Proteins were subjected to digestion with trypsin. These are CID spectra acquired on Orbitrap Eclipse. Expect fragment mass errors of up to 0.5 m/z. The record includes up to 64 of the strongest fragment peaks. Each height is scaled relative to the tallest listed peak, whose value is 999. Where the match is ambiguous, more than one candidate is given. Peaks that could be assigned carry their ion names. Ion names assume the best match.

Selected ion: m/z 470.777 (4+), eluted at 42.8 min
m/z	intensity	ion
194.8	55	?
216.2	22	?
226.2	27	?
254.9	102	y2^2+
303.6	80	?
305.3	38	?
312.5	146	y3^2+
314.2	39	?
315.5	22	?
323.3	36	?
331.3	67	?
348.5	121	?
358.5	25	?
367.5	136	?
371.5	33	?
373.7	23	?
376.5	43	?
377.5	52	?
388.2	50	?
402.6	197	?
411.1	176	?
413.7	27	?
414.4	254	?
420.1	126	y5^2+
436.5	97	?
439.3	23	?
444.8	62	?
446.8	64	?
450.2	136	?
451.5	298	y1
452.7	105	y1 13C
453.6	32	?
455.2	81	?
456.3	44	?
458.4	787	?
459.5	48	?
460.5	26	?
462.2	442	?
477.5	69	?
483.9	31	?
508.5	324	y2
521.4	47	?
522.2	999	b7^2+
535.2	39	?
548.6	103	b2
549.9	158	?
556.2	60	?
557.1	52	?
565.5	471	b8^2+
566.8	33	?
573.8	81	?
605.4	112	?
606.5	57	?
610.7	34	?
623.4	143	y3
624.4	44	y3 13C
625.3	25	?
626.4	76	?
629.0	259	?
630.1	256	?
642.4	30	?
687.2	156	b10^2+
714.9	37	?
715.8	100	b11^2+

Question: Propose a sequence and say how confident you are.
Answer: [TMTpro]-SRPLNAVSQDGK[TMTpro]
Confidence: 0.99
Runners-up: none in contention

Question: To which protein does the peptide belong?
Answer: Y-box-binding protein 3 (Ybx3, Q9JKB3), residues 328 to 339 (other genes whose proteins hold it: 1).

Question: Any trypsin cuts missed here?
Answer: Missed cleavages: none.